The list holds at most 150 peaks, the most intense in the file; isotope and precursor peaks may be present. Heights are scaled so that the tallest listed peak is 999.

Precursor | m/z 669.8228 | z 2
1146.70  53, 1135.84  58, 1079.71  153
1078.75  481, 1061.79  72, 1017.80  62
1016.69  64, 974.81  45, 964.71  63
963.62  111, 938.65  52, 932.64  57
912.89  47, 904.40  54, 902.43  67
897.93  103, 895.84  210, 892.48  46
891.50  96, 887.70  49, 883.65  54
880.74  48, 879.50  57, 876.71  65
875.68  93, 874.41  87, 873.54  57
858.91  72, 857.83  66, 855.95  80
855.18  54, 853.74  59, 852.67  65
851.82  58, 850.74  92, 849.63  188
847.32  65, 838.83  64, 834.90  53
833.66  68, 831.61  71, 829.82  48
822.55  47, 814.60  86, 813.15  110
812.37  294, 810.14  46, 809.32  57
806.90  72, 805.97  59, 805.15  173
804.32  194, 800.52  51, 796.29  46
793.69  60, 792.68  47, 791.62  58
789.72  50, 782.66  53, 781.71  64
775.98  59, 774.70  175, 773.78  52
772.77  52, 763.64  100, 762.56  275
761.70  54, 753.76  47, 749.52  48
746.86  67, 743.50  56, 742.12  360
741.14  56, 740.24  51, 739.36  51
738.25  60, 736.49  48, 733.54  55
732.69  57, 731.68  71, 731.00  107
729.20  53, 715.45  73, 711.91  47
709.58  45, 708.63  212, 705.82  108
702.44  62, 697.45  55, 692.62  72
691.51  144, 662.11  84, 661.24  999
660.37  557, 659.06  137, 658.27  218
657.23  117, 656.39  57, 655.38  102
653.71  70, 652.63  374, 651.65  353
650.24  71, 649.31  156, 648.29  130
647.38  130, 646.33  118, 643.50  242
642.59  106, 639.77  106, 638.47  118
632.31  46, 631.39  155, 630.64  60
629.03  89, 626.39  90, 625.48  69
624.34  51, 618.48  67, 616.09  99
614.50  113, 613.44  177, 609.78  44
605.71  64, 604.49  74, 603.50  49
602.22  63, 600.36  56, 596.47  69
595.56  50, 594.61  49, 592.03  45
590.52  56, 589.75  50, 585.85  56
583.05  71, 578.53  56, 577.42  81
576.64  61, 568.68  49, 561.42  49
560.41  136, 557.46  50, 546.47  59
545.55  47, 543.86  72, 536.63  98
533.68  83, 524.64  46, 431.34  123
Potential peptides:
  LFDNSAMENLGK (99%)
Elemental formula: C57H91N15O20S; Monoisotopic mass: 1337.6286 Da; Matched intensity: 25%; Cleavages seen: 7 of 11; Neutral mass: 1337.631 Da
Peak assignments: 431.34 y4, 691.51 y6, 762.56 y7, 849.63 y8, 963.62 y9, 1078.75 y10, 613.44 y11++, 577.42 b5, 648.29 b6, 631.39 b6-NH3, 891.50 b8-NH3, 560.41 y5 or b5-NH3, 661.24 parent-H2O++, 632.31 b6-NH3 isotope, 692.62 y6 isotope, 763.64 y7 isotope, 850.74 y8 isotope, 892.48 b8-NH3 isotope, 964.71 y9 isotope, 1079.71 y10 isotope

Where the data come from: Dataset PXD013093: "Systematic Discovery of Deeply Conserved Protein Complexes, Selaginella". Sample: Selaginella moellendorffii. The sample: run type: fraction series; material: green tissue; extract: native protein extract, size exclusion chromatography; fraction: SEC fraction 20. Enzyme: trypsin. Note that the instrument was Orbitrap Fusion Lumos. Expect fragment mass errors of up to 0.5 m/z.